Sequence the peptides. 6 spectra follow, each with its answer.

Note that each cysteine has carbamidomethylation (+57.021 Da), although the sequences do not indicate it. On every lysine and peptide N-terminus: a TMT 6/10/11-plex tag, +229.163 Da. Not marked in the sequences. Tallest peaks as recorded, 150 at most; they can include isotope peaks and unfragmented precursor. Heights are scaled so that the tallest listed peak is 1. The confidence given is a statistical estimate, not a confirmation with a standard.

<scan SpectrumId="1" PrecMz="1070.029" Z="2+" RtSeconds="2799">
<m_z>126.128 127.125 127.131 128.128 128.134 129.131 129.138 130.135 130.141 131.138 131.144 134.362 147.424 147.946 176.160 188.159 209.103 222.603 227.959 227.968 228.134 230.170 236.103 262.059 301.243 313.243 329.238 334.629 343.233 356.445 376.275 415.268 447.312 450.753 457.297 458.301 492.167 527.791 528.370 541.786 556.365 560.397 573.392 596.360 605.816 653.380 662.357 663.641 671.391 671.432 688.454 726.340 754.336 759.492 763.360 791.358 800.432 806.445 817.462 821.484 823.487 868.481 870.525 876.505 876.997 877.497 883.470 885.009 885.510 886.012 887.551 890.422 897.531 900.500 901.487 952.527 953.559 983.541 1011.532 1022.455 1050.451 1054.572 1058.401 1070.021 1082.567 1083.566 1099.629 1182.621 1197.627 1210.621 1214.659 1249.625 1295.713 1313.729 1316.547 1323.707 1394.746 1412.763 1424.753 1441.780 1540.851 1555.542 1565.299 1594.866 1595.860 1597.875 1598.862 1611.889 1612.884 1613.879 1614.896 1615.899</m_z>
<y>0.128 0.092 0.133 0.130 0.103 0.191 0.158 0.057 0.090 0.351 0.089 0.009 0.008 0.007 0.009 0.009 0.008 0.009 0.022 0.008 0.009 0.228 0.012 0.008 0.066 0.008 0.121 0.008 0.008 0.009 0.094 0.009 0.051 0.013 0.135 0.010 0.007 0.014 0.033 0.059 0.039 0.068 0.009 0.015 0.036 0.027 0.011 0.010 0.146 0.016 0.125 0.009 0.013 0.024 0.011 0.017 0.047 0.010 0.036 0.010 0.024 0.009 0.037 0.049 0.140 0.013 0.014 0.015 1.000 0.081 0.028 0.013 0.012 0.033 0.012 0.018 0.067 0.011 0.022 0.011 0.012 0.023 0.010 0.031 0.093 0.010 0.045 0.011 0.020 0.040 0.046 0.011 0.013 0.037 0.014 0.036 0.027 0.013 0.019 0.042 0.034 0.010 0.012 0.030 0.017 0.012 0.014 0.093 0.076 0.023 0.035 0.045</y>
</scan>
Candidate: ETGNCVCHEGIGGYK
Confidence in the match: 0.90
Annotation: y1 376.28; y3 596.36; y4 653.38; y6 823.49; y7 952.53; y9 1249.63; b5 791.36; b6 890.42; b7 1050.45; b9 1316.55; a5 763.36; a7 1022.46; precursor 2+ 1070.02; whole tag 230.17; tag reporter 126.13; tag reporter 127.13; tag reporter 127.13; tag reporter 128.13; tag reporter 128.13; tag reporter 129.13; tag reporter 129.14; tag reporter 130.14; tag reporter 130.14; tag reporter 131.14; tag reporter 131.14

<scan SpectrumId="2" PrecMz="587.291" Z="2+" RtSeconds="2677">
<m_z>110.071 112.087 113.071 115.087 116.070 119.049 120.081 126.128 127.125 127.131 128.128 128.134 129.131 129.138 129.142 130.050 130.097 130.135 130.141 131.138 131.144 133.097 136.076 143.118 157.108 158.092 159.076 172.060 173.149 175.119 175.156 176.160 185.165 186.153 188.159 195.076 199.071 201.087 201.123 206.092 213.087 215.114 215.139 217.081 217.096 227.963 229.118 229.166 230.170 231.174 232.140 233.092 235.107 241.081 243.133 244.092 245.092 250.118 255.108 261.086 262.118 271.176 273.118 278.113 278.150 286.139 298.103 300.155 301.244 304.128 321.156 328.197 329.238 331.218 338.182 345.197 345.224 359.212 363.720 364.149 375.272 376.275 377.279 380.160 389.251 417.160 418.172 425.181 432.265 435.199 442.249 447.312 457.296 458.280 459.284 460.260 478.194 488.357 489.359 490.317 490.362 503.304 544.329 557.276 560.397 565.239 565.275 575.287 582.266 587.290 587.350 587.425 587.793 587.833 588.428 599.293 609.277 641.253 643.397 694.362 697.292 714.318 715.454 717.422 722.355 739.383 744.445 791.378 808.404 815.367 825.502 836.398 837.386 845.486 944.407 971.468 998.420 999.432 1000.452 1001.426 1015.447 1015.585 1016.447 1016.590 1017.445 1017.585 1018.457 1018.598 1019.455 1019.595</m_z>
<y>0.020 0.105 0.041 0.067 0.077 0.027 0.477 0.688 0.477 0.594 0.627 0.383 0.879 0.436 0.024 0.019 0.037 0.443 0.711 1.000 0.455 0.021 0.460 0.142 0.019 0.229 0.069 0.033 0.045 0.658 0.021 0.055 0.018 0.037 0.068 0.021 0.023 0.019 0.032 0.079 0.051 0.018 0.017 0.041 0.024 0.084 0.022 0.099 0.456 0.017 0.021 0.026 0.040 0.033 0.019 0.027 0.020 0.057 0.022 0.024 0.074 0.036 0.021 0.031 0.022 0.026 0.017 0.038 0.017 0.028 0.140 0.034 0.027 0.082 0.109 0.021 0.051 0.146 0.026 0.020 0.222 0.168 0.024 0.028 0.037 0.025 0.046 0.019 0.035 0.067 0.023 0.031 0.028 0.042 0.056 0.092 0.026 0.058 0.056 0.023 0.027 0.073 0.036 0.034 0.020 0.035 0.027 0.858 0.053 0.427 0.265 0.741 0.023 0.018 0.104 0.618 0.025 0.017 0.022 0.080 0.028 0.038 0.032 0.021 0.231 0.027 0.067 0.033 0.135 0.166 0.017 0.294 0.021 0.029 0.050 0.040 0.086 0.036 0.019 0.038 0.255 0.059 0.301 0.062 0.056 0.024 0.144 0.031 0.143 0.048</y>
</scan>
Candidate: ETDFNYR
Confidence in the match: 0.99
Annotation: y1 175.12; y2 338.18; y4 599.29; y5 714.32; y6 815.37; b1 359.21; b2 460.26; b3 575.29; b4 722.36; b5 836.40; y1-H2O 157.11; y1-NH3 158.09; y2-NH3 321.16; y3-NH3 435.20; y4-NH3 582.27; y5-NH3 697.29; b2-H2O 442.25; b3-H2O 557.28; a1 331.22; a2 432.27; a4 694.36; a5 808.40; precursor 2+ 587.29; TD-H2O internal 199.07; TD internal 217.08; NY-CO internal 250.12; FN internal 262.12; NY internal 278.11; TDF internal 364.15; FNY internal 425.18; TDFN internal 478.19; immonium R-NH3 112.09; immonium F 120.08; immonium Y 136.08; whole tag 230.17; tag reporter 126.13; tag reporter 127.13; tag reporter 127.13; tag reporter 128.13; tag reporter 128.13; tag reporter 129.13; tag reporter 129.14; tag reporter 129.14; tag reporter 130.14; tag reporter 130.14; tag reporter 131.14; tag reporter 131.14; whole tag isotope 231.17; precursor 2+ isotope 587.79

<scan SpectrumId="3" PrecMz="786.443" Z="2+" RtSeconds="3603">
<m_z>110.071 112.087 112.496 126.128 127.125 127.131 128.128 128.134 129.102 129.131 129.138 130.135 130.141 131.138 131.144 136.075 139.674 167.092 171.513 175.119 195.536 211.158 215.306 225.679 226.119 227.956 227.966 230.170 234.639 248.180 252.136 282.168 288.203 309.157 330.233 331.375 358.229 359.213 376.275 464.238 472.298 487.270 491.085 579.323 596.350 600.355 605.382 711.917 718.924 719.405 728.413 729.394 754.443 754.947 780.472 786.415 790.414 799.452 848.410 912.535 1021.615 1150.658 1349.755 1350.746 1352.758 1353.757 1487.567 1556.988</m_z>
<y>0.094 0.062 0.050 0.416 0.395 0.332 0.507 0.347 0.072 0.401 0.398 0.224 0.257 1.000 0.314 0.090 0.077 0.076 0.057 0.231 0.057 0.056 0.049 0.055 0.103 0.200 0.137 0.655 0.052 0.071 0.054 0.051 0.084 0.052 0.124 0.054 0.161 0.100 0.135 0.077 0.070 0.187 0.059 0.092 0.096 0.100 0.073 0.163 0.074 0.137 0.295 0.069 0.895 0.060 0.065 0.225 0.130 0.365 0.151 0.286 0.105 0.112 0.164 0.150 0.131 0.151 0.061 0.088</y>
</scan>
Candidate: QELQAIPQM(ox)LR
Confidence in the match: 0.99
Annotation: y1 175.12; y2 288.20; b1 358.23; b2 487.27; b3 600.36; b4 728.41; b5 799.45; b6 912.54; y5-CH4SO 596.35; y7-CH4SO 780.47; y9-CH4SO 1021.62; y10-CH4SO 1150.66; a1 330.23; precursor-CH4SO 2+ 754.44; immonium R-NH3 112.09; whole tag 230.17; tag reporter 126.13; tag reporter 127.13; tag reporter 127.13; tag reporter 128.13; tag reporter 128.13; tag reporter 129.13; tag reporter 129.14; tag reporter 130.14; tag reporter 130.14; tag reporter 131.14; tag reporter 131.14; precursor-CH4SO 2+ isotope 754.95

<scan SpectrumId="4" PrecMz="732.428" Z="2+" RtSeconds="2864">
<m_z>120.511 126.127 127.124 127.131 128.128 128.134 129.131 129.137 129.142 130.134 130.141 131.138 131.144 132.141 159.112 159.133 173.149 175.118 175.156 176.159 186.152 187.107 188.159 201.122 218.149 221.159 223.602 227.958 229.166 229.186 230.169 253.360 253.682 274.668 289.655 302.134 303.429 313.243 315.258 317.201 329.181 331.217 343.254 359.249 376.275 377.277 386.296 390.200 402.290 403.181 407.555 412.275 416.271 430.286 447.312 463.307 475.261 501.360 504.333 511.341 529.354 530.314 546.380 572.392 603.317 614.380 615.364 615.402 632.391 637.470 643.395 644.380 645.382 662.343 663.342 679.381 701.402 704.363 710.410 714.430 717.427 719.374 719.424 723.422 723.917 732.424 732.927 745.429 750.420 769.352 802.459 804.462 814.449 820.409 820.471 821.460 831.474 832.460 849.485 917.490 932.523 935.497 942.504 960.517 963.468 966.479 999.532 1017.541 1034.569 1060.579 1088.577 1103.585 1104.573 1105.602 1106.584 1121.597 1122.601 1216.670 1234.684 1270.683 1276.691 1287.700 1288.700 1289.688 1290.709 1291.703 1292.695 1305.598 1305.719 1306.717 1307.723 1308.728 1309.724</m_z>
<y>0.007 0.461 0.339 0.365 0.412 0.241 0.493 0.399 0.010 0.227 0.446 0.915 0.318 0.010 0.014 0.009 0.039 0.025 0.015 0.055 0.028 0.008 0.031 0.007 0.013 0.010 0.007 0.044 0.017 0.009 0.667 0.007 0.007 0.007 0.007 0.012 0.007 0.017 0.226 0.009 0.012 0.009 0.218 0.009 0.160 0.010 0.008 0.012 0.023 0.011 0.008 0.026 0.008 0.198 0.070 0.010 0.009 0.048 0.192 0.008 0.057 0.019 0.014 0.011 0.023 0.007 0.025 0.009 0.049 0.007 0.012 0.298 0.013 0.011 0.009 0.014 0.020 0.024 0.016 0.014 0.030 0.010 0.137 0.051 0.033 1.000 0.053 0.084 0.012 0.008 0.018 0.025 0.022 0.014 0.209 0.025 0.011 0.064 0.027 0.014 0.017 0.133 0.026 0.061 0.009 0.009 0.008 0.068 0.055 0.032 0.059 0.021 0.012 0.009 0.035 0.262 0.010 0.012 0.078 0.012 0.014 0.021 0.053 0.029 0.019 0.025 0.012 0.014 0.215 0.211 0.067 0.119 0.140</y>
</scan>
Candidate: SVNIAASESK
Confidence in the match: 0.90
Annotation: y1 376.28; y2 463.31; y4 679.38; y5 750.42; y6 821.46; b1 317.20; b2 416.27; b3 530.31; b4 643.40; b5 714.43; b9 1088.58; y1-NH3 359.25; a4 615.40; a9 1060.58; precursor-H2O 2+ 723.42; precursor 2+ 732.42; whole tag 230.17; tag reporter 126.13; tag reporter 127.12; tag reporter 127.13; tag reporter 128.13; tag reporter 128.13; tag reporter 129.13; tag reporter 129.14; tag reporter 129.14; tag reporter 130.13; tag reporter 130.14; tag reporter 131.14; tag reporter 131.14; tag reporter isotope 132.14; y1 isotope 377.28; precursor-H2O 2+ isotope 723.92; precursor 2+ isotope 732.93

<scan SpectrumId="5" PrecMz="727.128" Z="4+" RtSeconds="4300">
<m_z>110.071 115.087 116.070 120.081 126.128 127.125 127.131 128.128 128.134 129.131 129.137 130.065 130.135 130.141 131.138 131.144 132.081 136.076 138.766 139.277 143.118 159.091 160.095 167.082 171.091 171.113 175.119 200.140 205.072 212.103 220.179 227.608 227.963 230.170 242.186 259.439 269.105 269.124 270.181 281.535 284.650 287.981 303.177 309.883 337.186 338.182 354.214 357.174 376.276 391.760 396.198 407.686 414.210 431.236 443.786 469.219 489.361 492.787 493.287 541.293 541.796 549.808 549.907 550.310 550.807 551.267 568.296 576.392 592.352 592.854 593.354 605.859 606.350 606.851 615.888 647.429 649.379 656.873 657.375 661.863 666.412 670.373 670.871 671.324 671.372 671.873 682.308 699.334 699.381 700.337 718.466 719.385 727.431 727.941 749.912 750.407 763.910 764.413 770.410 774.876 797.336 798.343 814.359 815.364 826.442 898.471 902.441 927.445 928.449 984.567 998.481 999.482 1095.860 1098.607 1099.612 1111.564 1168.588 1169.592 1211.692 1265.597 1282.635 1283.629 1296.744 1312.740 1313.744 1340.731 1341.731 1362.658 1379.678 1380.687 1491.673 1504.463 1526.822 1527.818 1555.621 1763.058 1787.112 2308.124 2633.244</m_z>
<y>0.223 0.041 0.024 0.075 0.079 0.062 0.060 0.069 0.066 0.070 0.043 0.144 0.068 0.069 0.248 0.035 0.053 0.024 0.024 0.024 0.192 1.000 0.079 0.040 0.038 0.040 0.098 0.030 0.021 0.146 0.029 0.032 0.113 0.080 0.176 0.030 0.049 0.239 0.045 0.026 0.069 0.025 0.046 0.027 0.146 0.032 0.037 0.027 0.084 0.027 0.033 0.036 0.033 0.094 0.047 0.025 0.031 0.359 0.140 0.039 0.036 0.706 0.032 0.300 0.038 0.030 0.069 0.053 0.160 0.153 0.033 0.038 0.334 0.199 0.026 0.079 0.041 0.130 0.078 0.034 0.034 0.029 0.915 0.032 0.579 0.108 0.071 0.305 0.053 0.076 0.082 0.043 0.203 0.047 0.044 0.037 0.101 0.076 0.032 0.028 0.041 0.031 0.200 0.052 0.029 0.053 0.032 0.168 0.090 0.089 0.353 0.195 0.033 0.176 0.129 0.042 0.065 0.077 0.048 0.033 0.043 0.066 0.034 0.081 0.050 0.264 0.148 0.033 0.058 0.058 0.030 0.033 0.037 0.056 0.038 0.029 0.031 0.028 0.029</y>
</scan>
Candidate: SRPIVSDNIEWPNGIALDMHQQR
Confidence in the match: 0.99
Annotation: y1 175.12; y2 303.18; y3 431.24; y4 568.30; y4 2+ 284.65; y5 699.33; y6 814.36; y6 2+ 407.69; y7 927.45; y8 998.48; y9 1111.56; y10 1168.59; y11 1282.64; y12 1379.68; b5 2+ 391.76; b7 984.57; b7 2+ 492.79; b8 1098.61; b8 2+ 549.81; b9 1211.69; b9 2+ 606.35; b10 1340.73; b10 2+ 670.87; b11 1526.82; b11 2+ 763.91; y3-NH3 414.21; y4-NH3 551.27; y5-NH3 682.31; y6-NH3 797.34; y11-NH3 1265.60; y12-NH3 1362.66; y13-NH3 2+ 774.88; b4-NH3 666.41; b8-NH3 2+ 541.29; b10-H2O 2+ 661.86; a10 1312.74; GI-CO internal 143.12; GI internal 171.11; PN internal 212.10; MH internal 269.11; PNG internal 269.12; NIE internal 357.17; immonium H 110.07; immonium W 159.09; whole tag 230.17; tag reporter 126.13; tag reporter 127.13; tag reporter 127.13; tag reporter 128.13; tag reporter 128.13; tag reporter 129.13; tag reporter 129.14; tag reporter 130.14; tag reporter 130.14; tag reporter 131.14; tag reporter 131.14; immonium W isotope 160.10; b7 2+ isotope 493.29; b8-NH3 2+ isotope 541.80; b8 2+ isotope 550.31; b8 2+ 2nd isotope 550.81; b9 2+ isotope 606.85; b10 2+ isotope 671.37; b10 2+ 2nd isotope 671.87; y5 isotope 700.34; b11 2+ isotope 764.41; y6-NH3 isotope 798.34; y6 isotope 815.36; y7 isotope 928.45; y8 isotope 999.48; b8 isotope 1099.61; y10 isotope 1169.59; y11 isotope 1283.63; a10 isotope 1313.74; b10 isotope 1341.73; y12 isotope 1380.69; b11 isotope 1527.82

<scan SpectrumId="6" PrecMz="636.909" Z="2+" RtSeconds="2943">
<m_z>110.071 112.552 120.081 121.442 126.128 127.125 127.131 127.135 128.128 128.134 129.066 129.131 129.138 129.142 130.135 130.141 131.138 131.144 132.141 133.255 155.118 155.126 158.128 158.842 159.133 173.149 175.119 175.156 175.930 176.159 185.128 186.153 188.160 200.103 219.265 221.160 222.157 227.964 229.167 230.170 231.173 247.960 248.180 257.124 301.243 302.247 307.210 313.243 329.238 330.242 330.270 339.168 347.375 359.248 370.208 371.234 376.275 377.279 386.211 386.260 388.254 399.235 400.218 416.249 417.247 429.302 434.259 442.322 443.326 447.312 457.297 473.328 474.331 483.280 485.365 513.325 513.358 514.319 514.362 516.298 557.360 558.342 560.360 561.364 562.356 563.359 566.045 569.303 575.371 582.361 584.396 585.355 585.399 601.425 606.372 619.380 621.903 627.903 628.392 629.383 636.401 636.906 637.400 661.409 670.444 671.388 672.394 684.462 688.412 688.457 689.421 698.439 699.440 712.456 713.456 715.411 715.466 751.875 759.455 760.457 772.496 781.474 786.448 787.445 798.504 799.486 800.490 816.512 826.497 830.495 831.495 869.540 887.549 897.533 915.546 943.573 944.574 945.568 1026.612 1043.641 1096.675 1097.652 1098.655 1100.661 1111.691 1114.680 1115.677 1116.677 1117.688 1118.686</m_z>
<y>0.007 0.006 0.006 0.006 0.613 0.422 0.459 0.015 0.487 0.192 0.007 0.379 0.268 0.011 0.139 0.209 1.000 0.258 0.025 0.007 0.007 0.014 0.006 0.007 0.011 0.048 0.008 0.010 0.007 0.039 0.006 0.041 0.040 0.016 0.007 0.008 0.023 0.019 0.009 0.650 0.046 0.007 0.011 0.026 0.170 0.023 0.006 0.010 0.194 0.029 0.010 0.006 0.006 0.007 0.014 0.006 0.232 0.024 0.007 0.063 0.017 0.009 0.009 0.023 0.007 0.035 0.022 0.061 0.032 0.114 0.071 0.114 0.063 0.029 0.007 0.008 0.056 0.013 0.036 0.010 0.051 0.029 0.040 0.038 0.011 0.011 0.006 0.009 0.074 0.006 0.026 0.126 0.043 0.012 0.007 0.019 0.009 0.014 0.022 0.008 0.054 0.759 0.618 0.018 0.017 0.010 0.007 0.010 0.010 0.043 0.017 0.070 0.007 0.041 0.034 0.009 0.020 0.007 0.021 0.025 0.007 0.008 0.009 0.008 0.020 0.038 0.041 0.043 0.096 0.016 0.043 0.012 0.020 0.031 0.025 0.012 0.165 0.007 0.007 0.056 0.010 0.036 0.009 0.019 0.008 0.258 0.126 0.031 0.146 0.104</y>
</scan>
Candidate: VGAQLQAK
Confidence in the match: 0.99
Annotation: y1 376.28; y2 447.31; y3 575.37; y4 688.46; y5 816.51; y6 887.55; y7 944.57; b1 329.24; b2 386.26; b3 457.30; b4 585.36; b5 698.44; b6 826.50; b7 897.53; y1-NH3 359.25; y3-H2O 557.36; y3-NH3 558.34; y4-H2O 670.44; y5-NH3 799.49; a1 301.24; a3 429.30; a6 798.50; a7 869.54; precursor-H2O 2+ 627.90; precursor-NH3 2+ 628.39; precursor 2+ 636.91; GAQ internal 257.12; QLQ internal 370.21; whole tag 230.17; tag reporter 126.13; tag reporter 127.13; tag reporter 127.13; tag reporter 127.14; tag reporter 128.13; tag reporter 128.13; tag reporter 129.13; tag reporter 129.14; tag reporter 129.14; tag reporter 130.14; tag reporter 130.14; tag reporter 131.14; tag reporter 131.14; tag reporter isotope 132.14; whole tag isotope 231.17; a1 isotope 302.25; b1 isotope 330.24; y1 isotope 377.28; b5 isotope 699.44

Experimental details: Species of origin: Drosophila melanogaster. Sample conditions: material: embryos; time: 18-24 h after egg laying; extract: anti-HA immunoprecipitation; mixed conditions: BRWD3-HA IP and Oregon-R control IP, 3 replicates each. Proteolysis was carried out with trypsin. Instrument used: Orbitrap Fusion. Fragmentation used: HCD.